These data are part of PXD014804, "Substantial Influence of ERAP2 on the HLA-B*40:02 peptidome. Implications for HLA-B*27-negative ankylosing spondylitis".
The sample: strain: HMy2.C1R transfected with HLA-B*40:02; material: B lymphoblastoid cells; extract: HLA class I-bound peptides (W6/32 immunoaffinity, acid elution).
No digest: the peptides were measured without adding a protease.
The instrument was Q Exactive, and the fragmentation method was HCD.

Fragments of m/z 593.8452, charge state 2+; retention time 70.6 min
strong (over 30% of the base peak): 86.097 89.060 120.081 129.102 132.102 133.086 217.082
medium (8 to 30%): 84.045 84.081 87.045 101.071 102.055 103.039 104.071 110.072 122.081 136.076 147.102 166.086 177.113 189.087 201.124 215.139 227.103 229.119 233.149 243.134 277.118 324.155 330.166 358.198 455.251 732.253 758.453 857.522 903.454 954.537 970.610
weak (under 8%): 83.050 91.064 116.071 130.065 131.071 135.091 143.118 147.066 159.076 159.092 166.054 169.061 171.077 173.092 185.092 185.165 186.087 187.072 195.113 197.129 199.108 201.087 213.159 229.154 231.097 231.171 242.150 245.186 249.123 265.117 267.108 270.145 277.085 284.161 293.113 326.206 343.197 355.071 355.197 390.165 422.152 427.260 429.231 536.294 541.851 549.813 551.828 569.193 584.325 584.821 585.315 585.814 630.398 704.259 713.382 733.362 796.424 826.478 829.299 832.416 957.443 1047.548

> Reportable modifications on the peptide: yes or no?
No, none.

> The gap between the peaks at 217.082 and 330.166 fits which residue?
The step is 113.084; leucine or isoleucine (L/I) has residue mass 113.084 and matches it.

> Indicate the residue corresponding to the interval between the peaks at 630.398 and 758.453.
Gap: 128.055 | Match: glutamine (Q) | Residue mass: 128.059

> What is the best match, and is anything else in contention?
#1 SELVQRIQTL: 0.99

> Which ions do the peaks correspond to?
{"Imm-L/I": 86.097, "y1+": 132.102, "b2+": 217.082, "y6+": 758.453, "y7+": 857.522, "a2+": 189.087, "b3+": 330.166, "y2+": 233.149, "Imm-E": 102.055, "b8+": 954.537, "Imm-E-H2O": 84.045, "y2-H2O+": 215.139, "y8+": 970.610, "Imm-Q": 101.071, "y5+": 630.398, "b7+": 826.478, "y3-H2O+": 343.197, "b4+": 429.231}

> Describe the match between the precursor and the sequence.
theoretical_mz=593.8431; error=+3.5 ppm.

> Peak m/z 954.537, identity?
The signal at m/z 954.537 corresponds to b8+, namely the first 8 residues (SELVQRIQ), charge 1+.

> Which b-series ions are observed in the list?
b2, b3, b4, b7 and b8.

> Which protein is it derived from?
Rho guanine nucleotide exchange factor 18 (ARHGEF18, Q6ZSZ5), residues 986 to 995.